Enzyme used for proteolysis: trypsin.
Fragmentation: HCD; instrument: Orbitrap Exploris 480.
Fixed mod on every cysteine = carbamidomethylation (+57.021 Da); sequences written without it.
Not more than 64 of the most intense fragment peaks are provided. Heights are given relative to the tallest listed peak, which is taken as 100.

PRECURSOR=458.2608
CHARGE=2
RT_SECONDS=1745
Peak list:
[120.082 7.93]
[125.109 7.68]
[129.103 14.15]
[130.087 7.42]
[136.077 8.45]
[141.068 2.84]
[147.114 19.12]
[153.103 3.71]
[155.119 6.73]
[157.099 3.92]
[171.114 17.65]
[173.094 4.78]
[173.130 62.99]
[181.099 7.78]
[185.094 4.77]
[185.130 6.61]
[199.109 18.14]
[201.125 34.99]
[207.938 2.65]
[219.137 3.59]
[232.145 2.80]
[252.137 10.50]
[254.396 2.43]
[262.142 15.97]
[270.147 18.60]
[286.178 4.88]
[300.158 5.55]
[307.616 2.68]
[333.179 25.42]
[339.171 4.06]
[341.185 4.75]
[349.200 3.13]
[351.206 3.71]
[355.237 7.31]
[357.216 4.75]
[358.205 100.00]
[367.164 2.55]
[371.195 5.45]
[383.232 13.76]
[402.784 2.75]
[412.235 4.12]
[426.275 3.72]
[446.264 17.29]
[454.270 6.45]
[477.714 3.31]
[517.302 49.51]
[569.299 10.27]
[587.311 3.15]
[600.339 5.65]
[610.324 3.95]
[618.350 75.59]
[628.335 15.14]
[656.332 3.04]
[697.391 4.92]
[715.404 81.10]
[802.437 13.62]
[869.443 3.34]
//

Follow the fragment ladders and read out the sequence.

Neutral mass 914.507 Da (precursor m/z 458.2608, 2+).

y series read C-terminus first; origin at water plus a proton (19.018):
y1 147.114: +128.096 = K
y2 262.142: +115.028 = D
y3 333.179: +71.037 = A
y4 446.264: +113.085 = L/I
y5 517.302: +71.038 = A
y6 618.350: +101.048 = T
y7 715.404: +97.054 = P
y8 802.437: +87.033 = S
The whole peptide (MH+) lies 113.08 above the last y ion, matching L/I

matched_peptide = LSPTALADK; calculated_mass = 914.507 Da. The steps do not tell L from I, so the letters chosen there are not shown by the ladders.

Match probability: 0.99
Peak annotations:
129.103	y1-H2O
130.087	y1-NH3
147.114	y1
157.099	int(SP-CO)
171.114	int(PT-CO)
173.094	int(TA)
173.130	a2
181.099	int(PT-H2O)
185.094	int(SP)
185.130	int(AL)
199.109	int(PT)
201.125	b2
252.137	int(PTA-H2O)
262.142	y2
270.147	int(PTA)
286.178	int(TAL)
300.158	int(LAD)
333.179	y3
349.200	y7-H2O++
357.216	int(TALA)
358.205	y7++
371.195	int(ALAD)
383.232	int(PTAL)
446.264	y4
454.270	int(PTALA)
517.302	y5
569.299	int(PTALAD)
600.339	y6-H2O
618.350	y6
697.391	y7-H2O
715.404	y7
802.437	y8